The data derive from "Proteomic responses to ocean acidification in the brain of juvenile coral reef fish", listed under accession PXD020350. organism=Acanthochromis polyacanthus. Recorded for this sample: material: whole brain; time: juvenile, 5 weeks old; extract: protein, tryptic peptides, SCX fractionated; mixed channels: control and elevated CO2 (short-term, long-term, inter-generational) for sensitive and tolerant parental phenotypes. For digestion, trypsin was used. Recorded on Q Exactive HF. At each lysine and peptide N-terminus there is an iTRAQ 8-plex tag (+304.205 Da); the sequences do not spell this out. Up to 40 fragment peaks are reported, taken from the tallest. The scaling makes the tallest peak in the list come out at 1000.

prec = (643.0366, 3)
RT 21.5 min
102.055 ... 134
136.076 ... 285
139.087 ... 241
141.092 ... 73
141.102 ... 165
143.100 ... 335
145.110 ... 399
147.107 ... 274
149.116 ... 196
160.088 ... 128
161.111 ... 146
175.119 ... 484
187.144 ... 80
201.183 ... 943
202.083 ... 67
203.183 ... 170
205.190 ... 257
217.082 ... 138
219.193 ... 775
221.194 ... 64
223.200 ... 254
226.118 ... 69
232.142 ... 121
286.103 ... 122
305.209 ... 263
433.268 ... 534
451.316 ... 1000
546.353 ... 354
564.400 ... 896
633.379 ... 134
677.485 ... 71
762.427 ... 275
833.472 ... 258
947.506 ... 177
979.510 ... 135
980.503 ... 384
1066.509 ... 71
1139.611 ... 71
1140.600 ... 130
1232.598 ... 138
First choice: QLSEANSDTILK
Probability correct: 99%
Alternative assignments: none in contention
Precursor mass error: -0.2 ppm | Cleavages seen: 8 of 11 | Protein: ATP synthase F(0) complex subunit e, mitochondrial (A0A3Q1EFL0) | Residues: 80-91
Matched peaks:
102.055 ... 134 [E immonium]
136.076 ... 285 [n/a]
139.087 ... 241 [n/a]
141.092 ... 73 [n/a]
141.102 ... 165 [n/a]
143.100 ... 335 [n/a]
145.110 ... 399 [n/a]
147.107 ... 274 [n/a]
149.116 ... 196 [n/a]
160.088 ... 128 [n/a]
161.111 ... 146 [n/a]
175.119 ... 484 [n/a]
187.144 ... 80 [n/a]
201.183 ... 943 [n/a]
202.083 ... 67 [n/a]
203.183 ... 170 [n/a]
205.190 ... 257 [n/a]
217.082 ... 138 [n/a]
219.193 ... 775 [n/a]
221.194 ... 64 [n/a]
223.200 ... 254 [n/a]
226.118 ... 69 [n/a]
232.142 ... 121 [n/a]
286.103 ... 122 [n/a]
305.209 ... 263 [intact tag]
433.268 ... 534 [b1]
451.316 ... 1000 [y1]
546.353 ... 354 [b2]
564.400 ... 896 [y2]
633.379 ... 134 [b3]
677.485 ... 71 [y3]
762.427 ... 275 [b4]
833.472 ... 258 [n/a]
947.506 ... 177 [b6]
979.510 ... 135 [n/a]
980.503 ... 384 [n/a]
1066.509 ... 71 [n/a]
1139.611 ... 71 [n/a]
1140.600 ... 130 [n/a]
1232.598 ... 138 [b9-H2O]